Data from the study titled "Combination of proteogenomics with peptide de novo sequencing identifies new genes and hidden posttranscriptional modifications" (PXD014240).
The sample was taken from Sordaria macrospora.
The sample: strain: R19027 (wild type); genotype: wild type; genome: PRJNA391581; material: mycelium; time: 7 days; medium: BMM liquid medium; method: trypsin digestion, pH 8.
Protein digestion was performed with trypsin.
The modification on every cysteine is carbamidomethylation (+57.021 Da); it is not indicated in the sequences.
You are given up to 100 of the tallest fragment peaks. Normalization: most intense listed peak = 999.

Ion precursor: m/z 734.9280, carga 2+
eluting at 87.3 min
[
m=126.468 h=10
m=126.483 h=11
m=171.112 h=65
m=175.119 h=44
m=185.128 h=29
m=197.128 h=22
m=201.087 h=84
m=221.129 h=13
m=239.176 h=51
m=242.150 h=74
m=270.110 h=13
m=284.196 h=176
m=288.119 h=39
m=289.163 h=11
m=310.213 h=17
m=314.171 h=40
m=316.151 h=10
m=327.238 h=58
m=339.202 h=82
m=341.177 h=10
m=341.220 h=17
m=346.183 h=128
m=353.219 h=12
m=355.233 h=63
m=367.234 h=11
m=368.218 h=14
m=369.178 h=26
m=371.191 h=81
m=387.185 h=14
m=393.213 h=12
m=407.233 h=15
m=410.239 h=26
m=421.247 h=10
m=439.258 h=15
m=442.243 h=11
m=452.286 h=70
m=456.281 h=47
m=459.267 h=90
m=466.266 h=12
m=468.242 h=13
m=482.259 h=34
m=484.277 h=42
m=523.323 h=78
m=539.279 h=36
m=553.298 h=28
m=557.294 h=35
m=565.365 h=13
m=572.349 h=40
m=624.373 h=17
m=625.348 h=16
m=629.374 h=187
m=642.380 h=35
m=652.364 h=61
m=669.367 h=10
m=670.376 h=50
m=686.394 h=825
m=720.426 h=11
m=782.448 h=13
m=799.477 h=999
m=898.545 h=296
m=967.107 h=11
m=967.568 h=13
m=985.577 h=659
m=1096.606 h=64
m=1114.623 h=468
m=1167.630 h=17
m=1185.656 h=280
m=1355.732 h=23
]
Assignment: LGLAESVIGGLLGNR
Match confidence: 99%
Modified residues: none; Molecular formula: C64H113N19O20; Explained intensity: 88%; Cleavages seen: 13 of 14; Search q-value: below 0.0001; From protein: Uncharacterized protein (SMACR_04299, A0A8S9A4A4)
Peak identities:
171.112: b2
175.119: y1
185.128: int. LA
201.087: int. AE
242.150: int. GLA
270.110: int. AES-H2O
284.196: b3
288.119: int. AES
289.163: y2
314.171: int. LAE
316.151: int. ESV
327.238: a4
341.220: int. IGGL
346.183: y3
355.233: b4
371.191: int. GLAE
387.185: int. AESV
442.243: y4-NH3
456.281: a5
459.267: y4
466.266: b5-H2O
484.277: b5
553.298: b6-H2O
572.349: y5
629.374: y6
642.380: a7
652.364: b7-H2O
669.367: y7-NH3
670.376: b7
686.394: y7
782.448: y8-NH3
799.477: y8
898.545: y9
967.568: y10-H2O
985.577: y10
1096.606: y11-H2O
1114.623: y11
1185.656: y12